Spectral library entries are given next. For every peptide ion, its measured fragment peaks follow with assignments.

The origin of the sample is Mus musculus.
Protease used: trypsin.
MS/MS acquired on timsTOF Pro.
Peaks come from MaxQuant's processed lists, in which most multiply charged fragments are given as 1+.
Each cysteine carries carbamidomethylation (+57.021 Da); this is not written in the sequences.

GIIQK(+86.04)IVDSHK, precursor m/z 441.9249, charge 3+
242.150: 1 internal IQ
301.226: 1
384.659: 1
385.229: 5
423.927: 1
428.286: 1
447.732: 1
456.281: 2 internal IQK(+86.04)
486.232: 6 y4
504.286: 1
514.789: 1
517.201: 1
519.271: 1
541.371: 1
541.802: 1
567.297: 1 y5-H2O
569.824: 1
570.369: 1
573.242: 1
585.299: 9 y5
597.831: 2
626.395: 1 b5
627.385: 1
680.368: 1 y6-H2O
698.388: 7 y6
721.453: 1 b6-H2O
745.670: 1
912.513: 16 y7
1022.558: 10 y8-H2O
1040.573: 17 y8
1118.632: 7
1135.645: 6 y9-H2O
1153.656: 100 y9
1266.760: 3 y10
1323.761: 3 precursor
Estimated probability: 90%

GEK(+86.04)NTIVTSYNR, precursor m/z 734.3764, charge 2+
375.167: 1
384.200: 1
401.200: 2 b3
452.229: 3 y3
485.243: 1
486.206: 1
511.282: 2
516.245: 2
521.250: 1 y4-H2O
526.250: 1
533.272: 1
539.256: 5 y4
582.265: 1
585.294: 1
613.357: 1
617.303: 2
619.809: 3
628.292: 2
641.306: 8
643.310: 2
653.295: 2
664.662: 2
693.653: 2
694.346: 2
697.335: 2
711.363: 5 b6-H2O
724.665: 2
729.382: 8 b6
732.258: 1
739.373: 18 y6
765.876: 1
811.423: 5 b7-NH3
828.442: 5 b7
852.452: 7 y7
853.476: 3
858.900: 2
901.366: 1
905.468: 1
929.506: 1 b8
931.497: 1
942.435: 1
953.507: 4 y8
955.509: 2
1067.551: 11 y9
1068.538: 5
1069.555: 2
1125.579: 1
1239.574: 1
1263.677: 3 y10-H2O
1281.680: 14 y10
1289.537: 2
1424.817: 2
1432.722: 3
1450.736: 25
1452.718: 4
1467.575: 10
1467.743: 100 precursor
Estimated probability: 90%

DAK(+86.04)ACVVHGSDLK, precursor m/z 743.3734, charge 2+
243.135: 3
260.196: 10 y2
286.174: 3 internal AK(+86.04)
303.203: 3
331.141: 2
355.160: 2
355.200: 3
365.184: 2
383.194: 4 b3-H2O
386.210: 3
401.203: 79 b3
462.254: 5 y4
472.241: 20 b4
510.232: 6
519.278: 32 y5
541.267: 3
543.275: 7 y10++
567.275: 3
571.299: 2
604.270: 3
614.282: 3
632.273: 13 b5
638.335: 2 y6-H2O
640.326: 3
651.865: 3
656.335: 61 y6
686.868: 11
703.350: 3 a6
705.344: 3
708.371: 2
713.318: 2
731.333: 11 b6
745.374: 21
755.406: 55 y7
802.408: 2 a7
826.354: 4
830.404: 12 b7
832.423: 2
854.477: 26 y8
939.437: 4
940.489: 4
949.290: 2
967.468: 6 b8
968.469: 6 b8 13C
969.457: 9
997.488: 5 y9-NH3
1014.507: 79 y9
1024.486: 2 b9
1085.542: 100 y10
1112.514: 2
1226.545: 39 b11
1281.677: 6 y11-H2O
1299.675: 71 y11
1339.607: 3
1340.633: 5
1370.712: 20 y12
1449.719: 3
1467.727: 44
1484.607: 2
1486.339: 3
1489.206: 5
1489.928: 2
1490.696: 4
1492.053: 5
Estimated probability: 90%